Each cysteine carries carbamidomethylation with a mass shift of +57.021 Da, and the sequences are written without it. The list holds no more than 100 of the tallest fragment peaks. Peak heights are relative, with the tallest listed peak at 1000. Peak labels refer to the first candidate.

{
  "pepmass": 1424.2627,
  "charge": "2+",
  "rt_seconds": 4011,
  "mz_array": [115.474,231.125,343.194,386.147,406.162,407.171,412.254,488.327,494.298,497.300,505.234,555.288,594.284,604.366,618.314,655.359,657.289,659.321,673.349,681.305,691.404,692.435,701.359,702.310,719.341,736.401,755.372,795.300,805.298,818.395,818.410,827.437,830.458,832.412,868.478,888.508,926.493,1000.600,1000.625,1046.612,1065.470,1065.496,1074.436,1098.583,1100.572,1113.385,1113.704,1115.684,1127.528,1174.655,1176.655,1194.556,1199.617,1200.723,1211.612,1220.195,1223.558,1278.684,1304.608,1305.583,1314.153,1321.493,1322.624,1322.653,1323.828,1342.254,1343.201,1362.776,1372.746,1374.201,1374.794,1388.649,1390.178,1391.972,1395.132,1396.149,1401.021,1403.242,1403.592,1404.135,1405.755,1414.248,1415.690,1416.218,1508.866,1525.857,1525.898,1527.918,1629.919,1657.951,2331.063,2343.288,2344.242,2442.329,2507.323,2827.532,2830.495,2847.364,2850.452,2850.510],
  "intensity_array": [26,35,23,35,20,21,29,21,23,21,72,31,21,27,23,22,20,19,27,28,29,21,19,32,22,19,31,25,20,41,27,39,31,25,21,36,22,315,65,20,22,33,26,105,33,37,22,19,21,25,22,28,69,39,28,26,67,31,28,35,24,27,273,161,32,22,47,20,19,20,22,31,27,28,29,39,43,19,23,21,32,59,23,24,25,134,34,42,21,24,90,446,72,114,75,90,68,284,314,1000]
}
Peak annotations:
| m/z | ion |
|---|---|
| 604.366 | y6 |
| 691.404 | y7 +S |
| 1000.600 | y10 +PIV |
| 1113.704 | y11 +I |
| 1200.723 | y12 +S |
| 1525.898 | y15 +PDI |
| 2343.288 | y23 |
| 2442.329 | y24 +V |
| 406.162 | b3 +FEE |
| 505.234 | b4 +V |
| 701.359 | b6 +PV |
| 1065.496 | b9 +SNY |
| 1223.558 | b11 +TG |
| 1322.624 | b12 +V |
| 1508.866 | y15-NH3 |
| 1304.608 | b12-H2O |
| 1305.583 | b12-NH3 |
Peptide candidates:
* FEEVPVSNYTGVPDISIPIVSLSSGLK [highly likely]
PTMs: none
Calculated mass: 2846.4953 Da
Mass error: +5.4 ppm
Matched intensity: 27%
Bond coverage: 11 of 26
Protein match: RHS repeat protein (D1632_08815, A0A3M7LCD3)
Measured neutral mass: 2846.511 Da
Order taken from the database: F1-E3, P5-V6, S7-Y9, T10-G11, P13-I15, P18-V20, L22-K27

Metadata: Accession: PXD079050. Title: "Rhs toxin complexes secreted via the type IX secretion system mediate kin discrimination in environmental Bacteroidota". Sample origin: Chryseobacterium nematophagum. Conditions of this sample: material: culture supernatant (secreted proteins); genotype: wild type; time: overnight culture; extract: TCA precipitation. Protein cleavage by trypsin. Spectra were acquired on timsTOF HT.